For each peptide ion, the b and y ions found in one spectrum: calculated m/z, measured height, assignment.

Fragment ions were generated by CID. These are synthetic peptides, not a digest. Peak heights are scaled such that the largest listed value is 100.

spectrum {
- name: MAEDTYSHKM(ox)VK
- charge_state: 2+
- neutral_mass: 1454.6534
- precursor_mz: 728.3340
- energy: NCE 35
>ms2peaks
m/z 246.181: 11.5 y2
m/z 332.127: 21.9 b3
m/z 373.205: 2.1 y6++
m/z 393.217: 44.8 y3
m/z 447.154: 47.9 b4
m/z 454.737: 4.2 y7++
m/z 468.182: 2.1 b8++
m/z 505.260: 35.4 y8++
m/z 521.312: 38.5 y4
m/z 548.202: 20.8 b5
m/z 562.774: 59.4 y9++
m/z 605.747: 14.6 b10++
m/z 627.295: 69.8 y10++
m/z 655.281: 100.0 b11++
m/z 658.370: 39.6 y5
m/z 662.814: 47.9 y11++
m/z 711.265: 55.2 b6
m/z 745.403: 65.6 y6
m/z 798.297: 5.2 b7
m/z 908.466: 64.6 y7
m/z 935.356: 29.2 b8
m/z 1009.514: 85.4 y8
m/z 1063.451: 64.6 b9
m/z 1124.541: 30.2 y9
m/z 1210.487: 13.5 b10
m/z 1253.583: 13.5 y10
m/z 1309.555: 17.7 b11
m/z 1324.620: 3.1 y11
}

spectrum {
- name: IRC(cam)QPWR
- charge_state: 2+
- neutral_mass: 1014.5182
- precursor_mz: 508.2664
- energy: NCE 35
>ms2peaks
m/z 175.119: 30.0 y1
m/z 270.192: 14.0 b2
m/z 279.644: 3.0 b4++
m/z 328.171: 8.0 b5++
m/z 361.198: 5.0 y2
m/z 373.674: 2.0 y5++
m/z 421.211: 9.0 b6++
m/z 430.223: 15.0 b3
m/z 451.724: 13.0 y6++
m/z 458.251: 57.0 y3
m/z 558.282: 69.0 b4
m/z 586.310: 19.0 y4
m/z 655.334: 8.0 b5
m/z 746.340: 100.0 y5
m/z 841.414: 69.0 b6
}

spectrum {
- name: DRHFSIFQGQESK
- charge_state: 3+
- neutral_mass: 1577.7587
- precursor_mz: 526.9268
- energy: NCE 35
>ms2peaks
m/z 234.145: 21.0 y2
m/z 272.135: 5.0 b2
m/z 274.637: 1.0 y5++
m/z 278.635: 6.0 b4++
m/z 322.151: 46.0 b5++
m/z 338.667: 6.0 y6++
m/z 363.187: 4.0 y3
m/z 378.693: 39.0 b6++
m/z 409.194: 22.0 b3
m/z 412.201: 45.0 y7++
m/z 452.227: 69.0 b7++
m/z 468.743: 11.0 y8++
m/z 491.246: 12.0 y4
m/z 512.259: 13.0 y9++
m/z 516.257: 90.0 b8++
m/z 544.767: 10.0 b9++
m/z 548.267: 100.0 y5
m/z 556.263: 10.0 b4
m/z 585.793: 6.0 y10++
m/z 608.797: 7.0 b10++
m/z 643.295: 29.0 b5
m/z 654.323: 4.0 y11++
m/z 673.318: 51.0 b11++
m/z 676.326: 69.0 y6
m/z 716.834: 13.0 b12++
m/z 732.373: 2.0 y12++
m/z 756.379: 67.0 b6
m/z 823.394: 66.0 y7
m/z 903.447: 14.0 b7
m/z 936.479: 10.0 y8
m/z 1023.511: 6.0 y9
m/z 1031.506: 1.0 b8
}

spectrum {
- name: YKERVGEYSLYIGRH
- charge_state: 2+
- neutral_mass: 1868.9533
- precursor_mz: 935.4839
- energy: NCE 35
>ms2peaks
m/z 725.383: 21.1 y12++
m/z 789.905: 5.3 y13++
m/z 845.463: 10.5 y7
m/z 857.949: 100.0 b14++
m/z 862.442: 21.1 b7
m/z 1008.526: 15.8 y8
m/z 1194.590: 5.3 y10
m/z 1293.659: 10.5 y11
m/z 1388.684: 5.3 b11
}

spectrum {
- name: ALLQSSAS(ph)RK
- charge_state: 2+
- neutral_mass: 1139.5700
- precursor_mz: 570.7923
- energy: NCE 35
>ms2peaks
m/z 185.128: 15.0 b2
m/z 298.213: 19.0 b3
m/z 303.214: 17.0 y2
m/z 314.644: 3.0 y5++
m/z 358.160: 3.0 y6++
m/z 422.190: 11.0 y7++
m/z 426.271: 18.0 b4
m/z 470.212: 19.0 y3
m/z 478.732: 34.0 y8++
m/z 497.740: 6.0 b9++
m/z 513.303: 100.0 b5
m/z 535.274: 27.0 y9++
m/z 541.249: 17.0 y4
m/z 600.335: 7.0 b6
m/z 628.281: 12.0 y5
m/z 671.372: 5.0 b7
m/z 715.313: 31.0 y6
m/z 838.371: 2.0 b8
m/z 843.372: 6.0 y7
m/z 956.456: 4.0 y8
m/z 994.472: 14.0 b9
}

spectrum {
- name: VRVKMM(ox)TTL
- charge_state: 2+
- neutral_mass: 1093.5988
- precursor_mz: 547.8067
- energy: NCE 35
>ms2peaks
m/z 233.150: 11.3 y2
m/z 256.177: 17.0 b2
m/z 334.197: 7.6 y3
m/z 355.245: 11.3 b3
m/z 370.688: 5.7 y6++
m/z 381.212: 7.6 b6++
m/z 420.222: 3.8 y7++
m/z 431.736: 15.1 b7++
m/z 481.233: 13.2 y4
m/z 482.259: 100.0 b8++
m/z 483.340: 67.9 b4
m/z 498.272: 20.8 y8++
m/z 612.273: 7.6 y5
m/z 614.381: 18.9 b5
m/z 740.368: 5.7 y6
m/z 761.416: 30.2 b6
m/z 839.437: 13.2 y7
m/z 862.464: 7.6 b7
m/z 963.511: 1.9 b8
}

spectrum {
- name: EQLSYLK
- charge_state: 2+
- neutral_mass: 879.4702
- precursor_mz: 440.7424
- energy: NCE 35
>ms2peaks
m/z 147.113: 8.0 y1
m/z 258.108: 3.0 b2
m/z 260.197: 26.0 y2
m/z 312.192: 2.0 y5++
m/z 423.260: 80.0 y3
m/z 510.292: 100.0 y4
m/z 623.376: 38.0 y5
}

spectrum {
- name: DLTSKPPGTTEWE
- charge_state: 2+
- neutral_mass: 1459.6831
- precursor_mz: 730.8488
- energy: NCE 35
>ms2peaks
m/z 229.118: 4.0 b2
m/z 330.166: 7.0 b3
m/z 334.140: 14.0 y2
m/z 398.714: 17.0 b8++
m/z 417.198: 11.0 b4
m/z 449.237: 2.0 b9++
m/z 463.182: 2.0 y3
m/z 499.761: 2.0 b10++
m/z 522.753: 1.0 y9++
m/z 545.293: 23.0 b5
m/z 564.230: 9.0 y4
m/z 566.269: 4.0 y10++
m/z 616.793: 31.0 y11++
m/z 642.346: 9.0 b6
m/z 657.322: 18.0 b12++
m/z 665.278: 4.0 y5
m/z 673.335: 28.0 y12++
m/z 722.299: 33.0 y6
m/z 796.420: 3.0 b8
m/z 819.352: 7.0 y7
m/z 897.468: 12.0 b9
m/z 916.405: 100.0 y8
m/z 998.515: 7.0 b10
m/z 1044.500: 11.0 y9
m/z 1127.558: 32.0 b11
m/z 1131.532: 14.0 y10
m/z 1232.579: 6.0 y11
m/z 1313.637: 2.0 b12
}

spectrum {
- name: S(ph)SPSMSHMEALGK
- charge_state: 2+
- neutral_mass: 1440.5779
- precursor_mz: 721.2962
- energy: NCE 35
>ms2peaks
m/z 204.134: 2.0 y2
m/z 317.218: 3.0 y3
m/z 388.255: 7.0 y4
m/z 502.239: 4.0 y9++
m/z 517.298: 6.0 y5
m/z 527.672: 2.0 b9++
m/z 545.755: 6.0 y10++
m/z 563.191: 1.0 b10++
m/z 570.163: 5.0 b5
m/z 594.281: 84.0 y11++
m/z 619.733: 2.0 b11++
m/z 637.797: 41.0 y12++
m/z 648.339: 11.0 y6
m/z 657.195: 100.0 b6
m/z 785.397: 9.0 y7
m/z 872.429: 13.0 y8
m/z 925.294: 2.0 b8
m/z 1003.470: 6.0 y9
m/z 1054.337: 4.0 b9
m/z 1090.502: 17.0 y10
m/z 1125.374: 3.0 b10
m/z 1238.458: 6.0 b11
m/z 1295.480: 2.0 b12
}

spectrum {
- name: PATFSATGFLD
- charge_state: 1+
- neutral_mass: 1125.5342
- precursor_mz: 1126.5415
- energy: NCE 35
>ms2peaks
m/z 417.213: 3.8 b4
m/z 504.245: 5.1 b5
m/z 552.266: 5.1 y5
m/z 575.282: 12.8 b6
m/z 623.304: 5.1 y6
m/z 676.330: 21.8 b7
m/z 710.336: 11.5 y7
m/z 733.352: 11.5 b8
m/z 857.404: 9.0 y8
m/z 880.420: 75.6 b9
m/z 958.452: 10.3 y9
m/z 993.504: 100.0 b10
}

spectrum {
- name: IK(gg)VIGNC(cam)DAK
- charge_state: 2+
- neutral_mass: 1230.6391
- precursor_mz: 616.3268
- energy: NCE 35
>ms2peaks
m/z 218.150: 6.0 y2
m/z 304.129: 3.0 y5++
m/z 313.205: 1.0 b5++
m/z 356.229: 14.0 b2
m/z 370.227: 9.0 b6++
m/z 389.182: 2.0 y7++
m/z 438.716: 2.0 y8++
m/z 450.242: 1.0 b7++
m/z 455.298: 28.0 b3
m/z 493.208: 5.0 y4
m/z 507.755: 14.0 b8++
m/z 543.274: 6.0 b9++
m/z 559.785: 38.0 y9++
m/z 568.382: 18.0 b4
m/z 607.250: 100.0 y5
m/z 625.403: 1.0 b5
m/z 664.272: 39.0 y6
m/z 739.446: 3.0 b6
m/z 777.356: 40.0 y7
m/z 876.424: 75.0 y8
m/z 899.477: 3.0 b7
m/z 1014.504: 11.0 b8
m/z 1085.541: 5.0 b9
}

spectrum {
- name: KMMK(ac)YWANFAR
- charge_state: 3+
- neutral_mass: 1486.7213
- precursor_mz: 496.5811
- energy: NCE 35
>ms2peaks
m/z 175.119: 6.0 y1
m/z 246.156: 15.0 y2
m/z 254.137: 6.0 y4++
m/z 260.143: 7.0 b2
m/z 281.148: 6.0 b4++
m/z 289.656: 10.0 y5++
m/z 362.680: 5.0 b5++
m/z 382.696: 29.0 y6++
m/z 391.183: 6.0 b3
m/z 393.224: 29.0 y3
m/z 455.719: 100.0 b6++
m/z 464.227: 21.0 y7++
m/z 491.238: 22.0 b7++
m/z 507.267: 99.0 y4
m/z 548.259: 15.0 b8++
m/z 549.280: 7.0 y8++
m/z 561.289: 48.0 b4
m/z 578.305: 90.0 y5
m/z 614.800: 4.0 y9++
m/z 621.794: 14.0 b9++
m/z 657.312: 21.0 b10++
m/z 680.320: 5.0 y10++
m/z 724.352: 40.0 b5
m/z 764.384: 15.0 y6
m/z 910.431: 17.0 b6
m/z 927.447: 1.0 y7
m/z 981.469: 7.0 b7
}

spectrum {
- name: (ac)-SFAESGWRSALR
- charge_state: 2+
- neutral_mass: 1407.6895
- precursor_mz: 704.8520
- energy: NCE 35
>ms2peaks
m/z 277.118: 15.0 b2
m/z 288.203: 4.0 y2
m/z 348.155: 31.0 b3
m/z 359.240: 5.0 y3
m/z 394.730: 2.0 y6++
m/z 423.241: 6.0 y7++
m/z 446.272: 29.0 y4
m/z 466.757: 100.0 y8++
m/z 477.198: 9.0 b4
m/z 482.220: 1.0 b8++
m/z 525.736: 1.0 b9++
m/z 531.278: 4.0 y9++
m/z 561.254: 1.0 b10++
m/z 564.230: 3.0 b5
m/z 566.797: 7.0 y10++
m/z 602.373: 2.0 y5
m/z 617.796: 2.0 b11++
m/z 621.251: 1.0 b6
m/z 640.331: 9.0 y11++
m/z 788.453: 2.0 y6
m/z 807.331: 3.0 b7
m/z 845.474: 3.0 y7
m/z 932.506: 3.0 y8
m/z 963.432: 16.0 b8
m/z 1050.464: 4.0 b9
m/z 1061.549: 2.0 y9
m/z 1121.501: 16.0 b10
m/z 1234.585: 42.0 b11
}